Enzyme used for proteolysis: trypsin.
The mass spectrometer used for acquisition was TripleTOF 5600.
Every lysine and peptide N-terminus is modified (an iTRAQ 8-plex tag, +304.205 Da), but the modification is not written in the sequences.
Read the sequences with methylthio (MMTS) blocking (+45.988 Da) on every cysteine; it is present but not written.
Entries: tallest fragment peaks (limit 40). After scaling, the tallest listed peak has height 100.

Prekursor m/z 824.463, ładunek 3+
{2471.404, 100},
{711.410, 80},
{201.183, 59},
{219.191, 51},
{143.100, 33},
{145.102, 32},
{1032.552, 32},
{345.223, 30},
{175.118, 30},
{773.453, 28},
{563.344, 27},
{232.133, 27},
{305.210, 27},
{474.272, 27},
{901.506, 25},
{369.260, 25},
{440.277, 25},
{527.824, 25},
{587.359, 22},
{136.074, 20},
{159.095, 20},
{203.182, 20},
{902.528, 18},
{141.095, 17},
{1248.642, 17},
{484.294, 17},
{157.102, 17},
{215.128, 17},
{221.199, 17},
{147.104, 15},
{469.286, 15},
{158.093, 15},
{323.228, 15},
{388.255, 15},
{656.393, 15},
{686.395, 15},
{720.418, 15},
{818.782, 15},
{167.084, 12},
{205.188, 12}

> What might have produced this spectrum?
KTESAVSQMQSVIELGR - 99%

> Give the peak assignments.
158.093 [y1-NH3+] | 175.118 [y1+] | 345.223 [y3+] | 369.260 [b1++] | 474.272 [y4+] | 527.824 [b4++] | 563.344 [b5++] | 587.359 [y5+] | 656.393 [b7++] | 711.410 [b8-H2O++] | 720.418 [b8++] | 773.453 [y7+] | 818.782 [prec-NH3+++] | 901.506 [y8+] | 1032.552 [y9+]

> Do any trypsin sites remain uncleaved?
The sequence shows 1: after K1.

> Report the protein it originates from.
Isoleucine--tRNA ligase, cytoplasmic (IARS1, P41252), residues 817 to 833.

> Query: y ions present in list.
y1, y3, y4, y5, y7, y8 and y9.

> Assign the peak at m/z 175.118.
The peak at m/z 175.118 is assigned to y1+, which represents the last residue (R), charge 1+.